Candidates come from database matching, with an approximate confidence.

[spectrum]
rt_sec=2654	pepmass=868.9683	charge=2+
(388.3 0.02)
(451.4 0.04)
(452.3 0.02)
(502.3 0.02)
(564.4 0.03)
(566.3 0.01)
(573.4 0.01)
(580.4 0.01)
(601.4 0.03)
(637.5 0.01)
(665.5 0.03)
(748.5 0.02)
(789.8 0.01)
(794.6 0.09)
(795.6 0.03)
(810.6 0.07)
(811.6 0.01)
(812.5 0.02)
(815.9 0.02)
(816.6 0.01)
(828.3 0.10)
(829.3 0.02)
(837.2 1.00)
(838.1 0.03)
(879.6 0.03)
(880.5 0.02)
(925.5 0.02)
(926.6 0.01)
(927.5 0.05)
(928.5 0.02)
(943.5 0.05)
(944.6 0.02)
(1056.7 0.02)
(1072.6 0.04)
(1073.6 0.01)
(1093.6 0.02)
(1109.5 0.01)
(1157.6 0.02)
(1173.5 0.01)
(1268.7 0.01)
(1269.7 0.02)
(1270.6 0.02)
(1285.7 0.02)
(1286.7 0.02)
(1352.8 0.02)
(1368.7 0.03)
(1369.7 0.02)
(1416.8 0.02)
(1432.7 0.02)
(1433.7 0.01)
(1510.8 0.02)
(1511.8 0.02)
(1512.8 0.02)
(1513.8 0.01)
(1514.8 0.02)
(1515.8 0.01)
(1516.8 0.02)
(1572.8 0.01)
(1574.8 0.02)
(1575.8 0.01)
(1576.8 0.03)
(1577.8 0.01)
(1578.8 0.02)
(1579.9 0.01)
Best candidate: [iTRAQ8plex]-M[Dioxidation]NVFDTELK[iTRAQ8plex]
Certainty: fairly confident
Modified residues: an iTRAQ 8-plex tag on the N-terminus, dioxidation on M1 and an iTRAQ 8-plex tag on K9 | Molecular formula: C62[13C]14H125N17[15N]2O24S | Calculated monoisotopic mass: 1735.9276 Da | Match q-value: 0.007
Fragment matches: 451.4 (y1+ +K[iTRAQ8plex]), 794.6 (y4+ +TEL), 1056.7 (y6+ +FD), 828.3 (b4+), 943.5 (b5+ +D), 810.6 (b4-H2O+), 925.5 (b5-H2O+), 452.3 (y1+ M+1), 795.6 (y4+ M+1), 811.6 (b4-H2O+ M+1), 829.3 (b4+ M+1), 926.6 (b5-H2O+ M+1), 944.6 (b5+ M+1)

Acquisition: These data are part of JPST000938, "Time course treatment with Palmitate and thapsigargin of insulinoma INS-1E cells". The sample originates from Rattus rattus. Recorded for this sample: material: INS-1E insulinoma cells; strain: INS-1E. Enzyme used for proteolysis: trypsin. The mass spectrometer used was LTQ Orbitrap Velos, with CID as the fragmentation method. Fragment masses are of low resolution, good to about 0.5 m/z.